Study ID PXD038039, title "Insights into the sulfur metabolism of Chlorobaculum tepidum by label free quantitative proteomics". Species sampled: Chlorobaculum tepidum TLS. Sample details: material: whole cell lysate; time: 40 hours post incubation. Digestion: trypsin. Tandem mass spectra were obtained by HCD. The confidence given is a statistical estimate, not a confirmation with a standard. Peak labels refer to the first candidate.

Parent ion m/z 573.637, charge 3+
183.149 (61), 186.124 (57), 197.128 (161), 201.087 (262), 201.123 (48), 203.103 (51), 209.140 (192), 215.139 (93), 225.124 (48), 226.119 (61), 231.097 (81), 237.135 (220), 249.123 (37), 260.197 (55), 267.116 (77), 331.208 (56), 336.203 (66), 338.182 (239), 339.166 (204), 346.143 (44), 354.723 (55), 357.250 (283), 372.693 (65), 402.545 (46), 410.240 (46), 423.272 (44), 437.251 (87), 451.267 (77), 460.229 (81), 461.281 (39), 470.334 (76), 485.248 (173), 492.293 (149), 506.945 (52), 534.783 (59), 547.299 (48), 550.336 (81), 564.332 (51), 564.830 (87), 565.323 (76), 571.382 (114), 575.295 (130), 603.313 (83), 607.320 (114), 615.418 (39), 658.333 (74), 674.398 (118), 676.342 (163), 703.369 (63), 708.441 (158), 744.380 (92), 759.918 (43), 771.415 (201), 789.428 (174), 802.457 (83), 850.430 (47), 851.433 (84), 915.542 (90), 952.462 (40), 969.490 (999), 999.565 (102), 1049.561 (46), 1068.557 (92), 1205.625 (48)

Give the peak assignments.
969.490 is y8+; 201.087 is b2+; 338.182 is int. TVH; 485.248 is y8++; 492.293 is y4+; 607.320 is y5+; 744.380 is y6+; 1068.557 is y9+; 437.251 is int. TVHV; 603.313 is y10++; 451.267 is int. ITVH; 336.203 is int. VHV; 372.693 is y6++; 703.369 is y12++; 534.783 is y9++; 506.945 is y13+++; 1205.625 is y10+; 759.918 is y13++; 952.462 is y8-NH3+

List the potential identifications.
AEITVHVPQHDFVAR
Confidence: 99%